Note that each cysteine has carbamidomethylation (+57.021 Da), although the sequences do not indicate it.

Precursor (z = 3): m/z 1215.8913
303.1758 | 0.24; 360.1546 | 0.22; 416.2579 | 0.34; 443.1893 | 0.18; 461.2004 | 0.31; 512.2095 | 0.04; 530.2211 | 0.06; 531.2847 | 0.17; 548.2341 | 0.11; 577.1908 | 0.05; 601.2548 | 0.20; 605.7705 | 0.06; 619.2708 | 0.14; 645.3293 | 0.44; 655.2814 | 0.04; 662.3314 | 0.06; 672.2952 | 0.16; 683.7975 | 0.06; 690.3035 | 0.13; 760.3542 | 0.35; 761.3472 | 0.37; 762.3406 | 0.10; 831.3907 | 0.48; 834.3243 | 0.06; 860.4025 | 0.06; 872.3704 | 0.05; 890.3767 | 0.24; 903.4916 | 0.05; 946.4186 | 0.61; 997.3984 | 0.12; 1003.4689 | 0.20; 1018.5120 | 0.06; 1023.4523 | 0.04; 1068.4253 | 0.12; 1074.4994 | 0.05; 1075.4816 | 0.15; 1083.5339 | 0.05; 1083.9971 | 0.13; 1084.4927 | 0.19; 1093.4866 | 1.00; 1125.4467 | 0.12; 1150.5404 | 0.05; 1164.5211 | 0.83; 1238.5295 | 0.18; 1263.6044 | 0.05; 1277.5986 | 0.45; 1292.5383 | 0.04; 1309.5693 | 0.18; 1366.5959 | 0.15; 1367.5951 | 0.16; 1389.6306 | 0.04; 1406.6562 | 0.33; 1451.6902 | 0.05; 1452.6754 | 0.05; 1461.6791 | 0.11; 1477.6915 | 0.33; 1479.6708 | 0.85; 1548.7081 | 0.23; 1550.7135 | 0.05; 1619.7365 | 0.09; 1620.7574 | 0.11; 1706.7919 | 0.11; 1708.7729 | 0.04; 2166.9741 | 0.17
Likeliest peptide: SENMDKEYAGIAGIPDFTSAAAELAFDADNDIQR
How sure: 0.99
Alternative assignments: n/a
Chemical formula: C156H237N41O58S | Calculated monoisotopic mass: 3644.6577 Da | Mass error: -1.5 ppm | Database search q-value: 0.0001 | Precursor neutral mass: 3644.652 Da
Ions assigned:
y2	303.1758
int. PDF	360.1546
y3	416.2579
int. PDFT	461.2004
y4	531.2847
int. PDFTS	548.2341
b5	577.1908
int. PDFTSA	619.2708
y5	645.3293
b12++	655.2814
b13++	683.7975
y6	760.3542
y7	831.3907
b7	834.3243
y8	946.4186
b8	997.3984
b9	1068.4253
y9-H2O	1075.4816
y20++	1083.9971
y20++ isotope	1084.4927
y9	1093.4866
b10	1125.4467
y10	1164.5211
b11	1238.5295
y11	1277.5986
b12-NH3	1292.5383
b12	1309.5693
b13	1366.5959
b13 isotope	1367.5951
y12-NH3	1389.6306
y12	1406.6562
y13	1477.6915
b14	1479.6708
y14	1548.7081
y16	1706.7919
y20	2166.9741

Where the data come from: Species sampled: Trichoplax sp. H2. The sample: material: whole animals. Protease for the digest: trypsin. Data were collected with HCD fragmentation on Q Exactive.